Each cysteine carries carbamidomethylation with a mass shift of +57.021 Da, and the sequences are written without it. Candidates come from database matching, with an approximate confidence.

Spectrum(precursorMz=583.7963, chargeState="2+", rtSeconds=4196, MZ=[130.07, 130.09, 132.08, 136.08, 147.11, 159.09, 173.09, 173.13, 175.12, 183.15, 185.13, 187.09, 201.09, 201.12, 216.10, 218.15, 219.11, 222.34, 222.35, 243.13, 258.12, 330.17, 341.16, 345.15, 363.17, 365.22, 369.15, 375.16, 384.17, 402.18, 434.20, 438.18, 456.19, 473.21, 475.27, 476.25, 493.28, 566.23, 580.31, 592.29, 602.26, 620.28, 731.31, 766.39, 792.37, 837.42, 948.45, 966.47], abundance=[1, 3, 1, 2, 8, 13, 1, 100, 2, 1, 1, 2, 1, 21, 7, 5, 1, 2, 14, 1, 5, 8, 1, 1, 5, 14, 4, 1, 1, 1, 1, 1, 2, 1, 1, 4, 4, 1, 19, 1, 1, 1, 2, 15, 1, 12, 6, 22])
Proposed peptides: {"SIEAWSQFAK": "confident, 99%"}
Molecular formula: C54H79N13O16
Monoisotopic mass: 1165.5768 Da
Mass error: +1.1 ppm
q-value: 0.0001
Taxon: Cajanus cajan
Labelled peaks: y1-NH3 at 130.09, y1 at 147.11, imm(W) at 159.09, internal EA-CO at 173.09, a2 at 173.13, internal EA at 201.09, b2 at 201.12, internal SQ at 216.10, y2 at 218.15, internal FA at 219.11, internal IE at 243.13, internal AW at 258.12, b3 at 330.17, internal AWS at 345.15, internal SQF at 363.17, y3 at 365.22, internal WSQ-H2O at 384.17, internal WSQ at 402.18, internal SQFA at 434.20, internal AWSQ at 473.21, y4-H2O at 475.27, y4-NH3 at 476.25, y4 at 493.28, y5 at 580.31, y6 at 766.39, y7 at 837.42, y8-H2O at 948.45, y8 at 966.47

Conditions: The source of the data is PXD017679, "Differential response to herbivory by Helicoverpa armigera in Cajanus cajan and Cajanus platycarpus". Biological source: Cajanus cajan. Sample conditions: material: leaf. Cleavage enzyme: trypsin. The experiment used Q Exactive HF as its mass spectrometer.